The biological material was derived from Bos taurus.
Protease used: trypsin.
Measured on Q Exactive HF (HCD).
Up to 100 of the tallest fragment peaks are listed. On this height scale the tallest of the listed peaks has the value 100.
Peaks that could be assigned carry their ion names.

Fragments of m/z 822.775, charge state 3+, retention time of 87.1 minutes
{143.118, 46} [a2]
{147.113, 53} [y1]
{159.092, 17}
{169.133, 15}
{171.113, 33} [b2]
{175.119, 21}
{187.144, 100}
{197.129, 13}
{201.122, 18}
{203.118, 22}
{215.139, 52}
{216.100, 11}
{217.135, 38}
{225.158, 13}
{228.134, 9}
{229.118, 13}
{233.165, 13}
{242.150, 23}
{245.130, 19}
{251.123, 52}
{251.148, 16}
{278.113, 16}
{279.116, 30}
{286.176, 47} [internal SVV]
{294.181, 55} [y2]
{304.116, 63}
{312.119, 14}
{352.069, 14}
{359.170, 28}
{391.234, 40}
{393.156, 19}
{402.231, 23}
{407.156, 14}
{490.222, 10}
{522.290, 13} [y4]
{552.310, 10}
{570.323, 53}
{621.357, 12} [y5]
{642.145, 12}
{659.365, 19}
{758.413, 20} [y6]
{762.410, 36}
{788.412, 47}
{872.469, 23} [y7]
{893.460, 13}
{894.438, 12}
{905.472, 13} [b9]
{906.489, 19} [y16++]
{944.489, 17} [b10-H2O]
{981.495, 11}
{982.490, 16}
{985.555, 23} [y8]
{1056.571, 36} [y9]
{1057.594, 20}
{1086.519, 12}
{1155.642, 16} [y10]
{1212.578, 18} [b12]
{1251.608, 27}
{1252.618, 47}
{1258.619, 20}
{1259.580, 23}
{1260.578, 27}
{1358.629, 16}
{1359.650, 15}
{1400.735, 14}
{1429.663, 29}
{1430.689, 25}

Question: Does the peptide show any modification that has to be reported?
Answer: No.

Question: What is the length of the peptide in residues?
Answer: Residues: 23.

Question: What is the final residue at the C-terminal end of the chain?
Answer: It is lysine (K).

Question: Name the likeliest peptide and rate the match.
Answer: GLVENAAHLGYSVVAINHVVEFK
Confidence in the match: 99%
Competing matches: n/a

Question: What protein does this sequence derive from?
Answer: Ribonuclease P protein subunit p30 (RPP30, Q3SZ21), residues 20 to 42.